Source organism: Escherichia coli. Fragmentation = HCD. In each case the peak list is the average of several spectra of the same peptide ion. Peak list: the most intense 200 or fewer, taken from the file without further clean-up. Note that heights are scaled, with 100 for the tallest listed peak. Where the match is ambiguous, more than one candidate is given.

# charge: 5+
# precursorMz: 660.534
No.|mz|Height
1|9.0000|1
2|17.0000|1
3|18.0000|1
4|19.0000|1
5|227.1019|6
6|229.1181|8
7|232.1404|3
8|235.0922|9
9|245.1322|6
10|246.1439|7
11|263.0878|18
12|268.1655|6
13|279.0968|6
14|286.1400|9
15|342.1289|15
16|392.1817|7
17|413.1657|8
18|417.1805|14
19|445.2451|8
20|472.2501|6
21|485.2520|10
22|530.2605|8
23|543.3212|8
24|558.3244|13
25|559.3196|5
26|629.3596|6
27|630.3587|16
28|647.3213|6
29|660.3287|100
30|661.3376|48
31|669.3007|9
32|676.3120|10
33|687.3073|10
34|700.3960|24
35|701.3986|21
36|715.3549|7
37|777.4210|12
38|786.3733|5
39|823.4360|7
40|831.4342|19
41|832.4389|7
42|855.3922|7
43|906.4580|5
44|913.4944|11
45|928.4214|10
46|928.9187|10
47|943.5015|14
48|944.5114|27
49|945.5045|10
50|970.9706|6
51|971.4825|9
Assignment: AGKPYLALNC[Carbamidomethyl]ASIPEDAVESELFGHAPEGKK (low)
Fragment matches:
b_6+ 630.3587
y_5+ 558.3244
y_8+ 823.4360
y_6+ 629.3596
y_18+++ 647.3213
y_5+ isotope 559.3196